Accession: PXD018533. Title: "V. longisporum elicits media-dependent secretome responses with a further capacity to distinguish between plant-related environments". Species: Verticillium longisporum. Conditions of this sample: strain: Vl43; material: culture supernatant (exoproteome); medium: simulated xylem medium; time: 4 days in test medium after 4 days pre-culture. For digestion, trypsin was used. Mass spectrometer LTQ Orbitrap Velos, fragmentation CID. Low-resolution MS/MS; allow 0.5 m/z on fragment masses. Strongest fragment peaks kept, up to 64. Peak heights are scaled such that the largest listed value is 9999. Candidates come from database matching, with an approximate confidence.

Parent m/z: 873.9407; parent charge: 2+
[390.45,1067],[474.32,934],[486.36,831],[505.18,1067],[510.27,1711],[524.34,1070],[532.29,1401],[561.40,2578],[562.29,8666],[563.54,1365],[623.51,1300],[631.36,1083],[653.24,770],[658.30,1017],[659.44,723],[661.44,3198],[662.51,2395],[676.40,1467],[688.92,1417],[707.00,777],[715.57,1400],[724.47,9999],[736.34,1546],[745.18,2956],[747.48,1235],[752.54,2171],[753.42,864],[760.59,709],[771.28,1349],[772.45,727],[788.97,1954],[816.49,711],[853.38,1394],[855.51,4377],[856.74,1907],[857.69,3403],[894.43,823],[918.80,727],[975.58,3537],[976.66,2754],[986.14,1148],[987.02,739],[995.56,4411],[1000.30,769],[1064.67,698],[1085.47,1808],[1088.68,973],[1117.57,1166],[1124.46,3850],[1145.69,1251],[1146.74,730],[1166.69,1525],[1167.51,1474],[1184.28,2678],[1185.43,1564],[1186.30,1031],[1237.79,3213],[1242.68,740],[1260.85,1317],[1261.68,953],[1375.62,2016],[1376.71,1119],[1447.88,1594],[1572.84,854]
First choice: VAEPILETM(ox)ADSWIR [confident, 99%]
Mods: oxidation on M9; Monoisotopic mass: 1745.8658 Da; Precursor error: +0.6 ppm; Share of listed intensity explained: 34%; Backbone bonds with an ion: 11 of 14; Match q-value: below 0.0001; Precursor neutral mass: 1745.867 Da
Fragment matches:
y3+	474.32
b5+	510.27
y4+	561.40
b6+	623.51
y5+	676.40
y12++	724.47
y6+	747.48
b7+	752.54
b7+ 13C	753.42
y13++	788.97
b8+	853.38
y7+	894.43
y8+	995.56
y9+	1124.46
y10+	1237.79
y12+	1447.88
b14+	1572.84